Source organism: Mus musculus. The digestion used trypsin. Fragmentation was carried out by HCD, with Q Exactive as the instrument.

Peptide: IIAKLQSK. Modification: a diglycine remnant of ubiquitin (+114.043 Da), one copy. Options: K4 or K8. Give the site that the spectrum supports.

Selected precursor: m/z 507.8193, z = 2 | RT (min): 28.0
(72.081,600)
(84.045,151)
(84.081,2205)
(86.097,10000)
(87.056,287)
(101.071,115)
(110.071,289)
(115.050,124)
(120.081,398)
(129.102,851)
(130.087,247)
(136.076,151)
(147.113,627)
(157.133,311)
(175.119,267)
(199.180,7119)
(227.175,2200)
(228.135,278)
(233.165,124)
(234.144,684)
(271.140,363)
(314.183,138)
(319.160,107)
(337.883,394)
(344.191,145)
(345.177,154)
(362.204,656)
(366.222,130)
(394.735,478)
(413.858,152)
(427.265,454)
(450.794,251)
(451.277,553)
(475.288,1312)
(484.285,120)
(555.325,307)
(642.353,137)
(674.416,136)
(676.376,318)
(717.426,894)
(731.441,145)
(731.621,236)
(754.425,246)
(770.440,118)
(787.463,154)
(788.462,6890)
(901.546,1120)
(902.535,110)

Localization to K4 is in line with y2 at 234.144, y3 at 362.204 and y4 at 475.288; localization to K8 is not. The modification lies on K4, hence IIAK[+114.0429]LQSK.

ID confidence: very strong
Marked peaks: imm. Q-NH3 (84.045); imm. K-NH3 (84.081); imm. L/I (86.097); imm. Q (101.071); y1-H2O (129.102); y1-NH3 (130.087); y1 (147.113); a2 (199.180); b2 (227.175); y2 (234.144); int AK[+114.0429] (314.183); y3-H2O (344.191); y3-NH3 (345.177); y3 (362.204); y6^2+ (394.735); int IAK[+114.0429] (427.265); y7^2+ (451.277); y4 (475.288); int K[+114.0429]LQ (484.285); int AK[+114.0429]LQ (555.325); y5 (717.426); y6 (788.462); y7 (901.546)